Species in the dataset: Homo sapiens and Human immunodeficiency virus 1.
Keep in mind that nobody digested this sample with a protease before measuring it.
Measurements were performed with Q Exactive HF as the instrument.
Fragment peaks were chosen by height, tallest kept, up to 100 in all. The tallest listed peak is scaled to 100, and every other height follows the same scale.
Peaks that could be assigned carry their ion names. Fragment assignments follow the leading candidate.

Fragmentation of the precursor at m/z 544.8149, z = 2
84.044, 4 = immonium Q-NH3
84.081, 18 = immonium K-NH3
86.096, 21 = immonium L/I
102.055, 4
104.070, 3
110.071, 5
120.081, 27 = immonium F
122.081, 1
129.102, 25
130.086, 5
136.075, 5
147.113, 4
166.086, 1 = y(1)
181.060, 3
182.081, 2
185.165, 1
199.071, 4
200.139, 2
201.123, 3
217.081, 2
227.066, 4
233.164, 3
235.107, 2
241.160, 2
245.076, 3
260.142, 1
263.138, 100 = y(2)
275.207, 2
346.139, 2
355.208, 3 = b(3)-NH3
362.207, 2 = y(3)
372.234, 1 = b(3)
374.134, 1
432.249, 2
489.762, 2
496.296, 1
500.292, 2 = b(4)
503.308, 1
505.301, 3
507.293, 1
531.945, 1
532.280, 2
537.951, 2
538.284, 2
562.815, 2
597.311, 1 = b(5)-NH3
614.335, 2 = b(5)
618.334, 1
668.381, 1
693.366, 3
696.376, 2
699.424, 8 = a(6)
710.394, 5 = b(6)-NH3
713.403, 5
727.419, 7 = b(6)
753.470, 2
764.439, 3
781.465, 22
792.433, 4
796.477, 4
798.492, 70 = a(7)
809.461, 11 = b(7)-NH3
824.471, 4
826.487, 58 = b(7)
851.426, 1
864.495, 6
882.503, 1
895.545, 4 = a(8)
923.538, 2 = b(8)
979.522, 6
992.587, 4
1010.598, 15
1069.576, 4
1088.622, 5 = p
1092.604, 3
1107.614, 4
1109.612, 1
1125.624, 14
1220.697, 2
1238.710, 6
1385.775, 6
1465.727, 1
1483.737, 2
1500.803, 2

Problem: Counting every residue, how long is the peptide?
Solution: Peptide length = 9 residues.

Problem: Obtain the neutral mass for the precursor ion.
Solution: The expression (m/z − 1.00728) × 2 evaluates to 1087.615 Da.

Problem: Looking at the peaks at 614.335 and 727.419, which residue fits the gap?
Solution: For a gap of 113.084, the match is leucine or isoleucine (L/I), with residue mass 113.084.

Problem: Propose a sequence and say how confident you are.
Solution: RSKQNLVPF (prob. 0.98)

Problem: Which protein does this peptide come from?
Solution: Kinesin-like protein KIF20A (KIF20A, O95235, Homo sapiens), residues 451 to 459.

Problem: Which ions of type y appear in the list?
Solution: y1, y2 and y3.

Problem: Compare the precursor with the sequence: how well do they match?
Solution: Expected m/z 544.8142; deviation +1.3 ppm.

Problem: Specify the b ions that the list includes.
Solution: b3, b4, b5, b6, b7 and b8.